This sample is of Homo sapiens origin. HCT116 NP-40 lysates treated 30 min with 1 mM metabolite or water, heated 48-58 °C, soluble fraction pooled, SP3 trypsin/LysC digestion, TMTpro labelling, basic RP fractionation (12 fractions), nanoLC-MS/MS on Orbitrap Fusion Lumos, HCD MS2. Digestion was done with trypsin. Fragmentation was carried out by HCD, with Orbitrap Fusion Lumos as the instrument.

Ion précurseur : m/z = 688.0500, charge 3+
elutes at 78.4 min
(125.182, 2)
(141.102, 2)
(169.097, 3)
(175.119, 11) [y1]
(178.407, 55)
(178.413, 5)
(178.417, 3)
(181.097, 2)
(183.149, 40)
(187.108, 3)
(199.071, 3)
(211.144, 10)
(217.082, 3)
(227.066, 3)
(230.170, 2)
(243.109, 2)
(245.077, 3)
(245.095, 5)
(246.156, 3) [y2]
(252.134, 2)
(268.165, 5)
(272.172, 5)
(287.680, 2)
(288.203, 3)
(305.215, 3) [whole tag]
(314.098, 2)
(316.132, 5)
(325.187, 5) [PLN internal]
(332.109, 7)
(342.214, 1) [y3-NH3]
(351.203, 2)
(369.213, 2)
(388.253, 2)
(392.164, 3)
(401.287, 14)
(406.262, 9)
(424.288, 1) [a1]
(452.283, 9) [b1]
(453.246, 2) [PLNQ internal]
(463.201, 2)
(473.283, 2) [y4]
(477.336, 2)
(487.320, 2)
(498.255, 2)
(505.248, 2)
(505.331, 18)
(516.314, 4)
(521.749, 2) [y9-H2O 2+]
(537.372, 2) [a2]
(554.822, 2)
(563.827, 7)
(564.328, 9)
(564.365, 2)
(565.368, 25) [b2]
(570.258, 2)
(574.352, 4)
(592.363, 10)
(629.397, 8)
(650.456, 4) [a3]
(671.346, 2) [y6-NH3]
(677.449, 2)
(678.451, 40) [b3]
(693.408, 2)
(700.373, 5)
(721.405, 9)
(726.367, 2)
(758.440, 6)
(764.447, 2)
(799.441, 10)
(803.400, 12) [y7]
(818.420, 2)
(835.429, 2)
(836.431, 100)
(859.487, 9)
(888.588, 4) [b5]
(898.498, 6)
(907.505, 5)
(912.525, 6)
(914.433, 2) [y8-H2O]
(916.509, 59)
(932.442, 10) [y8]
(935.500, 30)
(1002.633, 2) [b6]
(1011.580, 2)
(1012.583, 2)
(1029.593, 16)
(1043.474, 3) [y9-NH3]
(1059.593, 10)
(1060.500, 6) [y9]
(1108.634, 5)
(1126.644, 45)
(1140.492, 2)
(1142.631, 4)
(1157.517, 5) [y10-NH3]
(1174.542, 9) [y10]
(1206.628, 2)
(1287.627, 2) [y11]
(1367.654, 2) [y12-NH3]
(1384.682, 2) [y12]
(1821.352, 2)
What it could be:
* [+304.2071]-FLLPLNQEDNTNLAR (0.99)
Modified residues: a TMTpro tag on the N-terminus
Error: +5.0 ppm
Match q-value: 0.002
Neutral mass: 2061.128 Da
Cleavage: one end was not made by the enzyme
Stretches of unproven order: D9-T11, N12-L13